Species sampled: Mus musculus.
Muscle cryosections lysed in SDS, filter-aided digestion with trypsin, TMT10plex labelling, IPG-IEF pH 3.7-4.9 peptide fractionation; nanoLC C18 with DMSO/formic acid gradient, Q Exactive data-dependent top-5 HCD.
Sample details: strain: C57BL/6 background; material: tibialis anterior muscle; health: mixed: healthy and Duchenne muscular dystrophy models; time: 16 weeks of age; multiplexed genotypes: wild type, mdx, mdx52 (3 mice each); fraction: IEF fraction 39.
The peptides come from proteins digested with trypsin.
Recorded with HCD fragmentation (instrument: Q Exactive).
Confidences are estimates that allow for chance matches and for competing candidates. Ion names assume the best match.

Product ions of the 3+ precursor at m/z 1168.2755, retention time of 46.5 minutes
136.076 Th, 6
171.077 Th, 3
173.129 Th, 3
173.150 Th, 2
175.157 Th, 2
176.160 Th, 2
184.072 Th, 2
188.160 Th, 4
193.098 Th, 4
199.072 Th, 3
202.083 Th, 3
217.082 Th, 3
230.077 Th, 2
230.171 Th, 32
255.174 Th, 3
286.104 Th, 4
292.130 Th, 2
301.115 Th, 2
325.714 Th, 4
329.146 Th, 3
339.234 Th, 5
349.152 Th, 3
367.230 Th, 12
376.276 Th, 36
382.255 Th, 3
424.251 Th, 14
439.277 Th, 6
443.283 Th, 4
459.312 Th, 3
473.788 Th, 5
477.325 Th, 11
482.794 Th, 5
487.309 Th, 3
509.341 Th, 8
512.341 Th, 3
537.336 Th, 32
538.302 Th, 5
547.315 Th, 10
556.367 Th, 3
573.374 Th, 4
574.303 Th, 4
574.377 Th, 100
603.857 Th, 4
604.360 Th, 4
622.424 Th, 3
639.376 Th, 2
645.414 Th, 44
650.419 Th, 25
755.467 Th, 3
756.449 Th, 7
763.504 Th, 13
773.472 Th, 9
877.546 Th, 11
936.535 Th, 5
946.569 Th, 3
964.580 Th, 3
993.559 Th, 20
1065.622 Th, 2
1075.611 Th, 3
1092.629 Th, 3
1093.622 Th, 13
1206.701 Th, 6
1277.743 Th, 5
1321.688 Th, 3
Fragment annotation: 136.076 (immonium Y); 184.072 (NS-H2O internal); 199.072 (SE-H2O internal); 202.083 (NS internal); 217.082 (SE internal); 230.077 (ND internal); 230.171 (tag ion); 292.130 (YQ internal); 301.115 (NGE internal); 325.714 (b4²⁺); 329.146 (VND internal); 339.234 (a1); 349.152 (GYQ internal); 367.230 (b1); 376.276 (y1); 382.255 (b5²⁺); 424.251 (b2); 439.277 (b6²⁺); 459.312 (y2-H2O); 473.788 (b7-H2O²⁺); 477.325 (y2); 482.794 (b7²⁺); 509.341 (a3); 537.336 (b3); 547.315 (b8²⁺); 556.367 (y3-H2O); 574.377 (y3); 603.857 (b9²⁺); 604.360 (b9²⁺ iso1); 622.424 (a4); 639.376 (b10²⁺); 645.414 (y4); 650.419 (b4); 755.467 (y5-H2O); 756.449 (y5-NH3); 763.504 (b5); 773.472 (y5); 877.546 (b6); 936.535 (y6); 946.569 (b7-H2O); 964.580 (b7); 993.559 (y7); 1065.622 (a8); 1075.611 (b8-H2O); 1092.629 (y8); 1093.622 (b8); 1206.701 (b9); 1277.743 (b10); 1321.688 (y10)
First choice: (+229.16)-HGIILNSEIATNGETSDTVNDVGYQAPTK(+229.16) (99%)
Modified residues: a TMT 6/10/11-plex tag on the N-terminus and a TMT 6/10/11-plex tag on K29
Molecular formula: C145[13C]8H246N38[15N]2O53
Calculated mass: 3501.7993 Da
Precursor mass error: +1.5 ppm
Explained intensity: 91%
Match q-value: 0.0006
Source protein: Leucine-rich repeat flightless-interacting protein 1 (Lrrfip1, Q3UZ39)
Protein's organism: Mus musculus
Observed mass: 3501.805 Da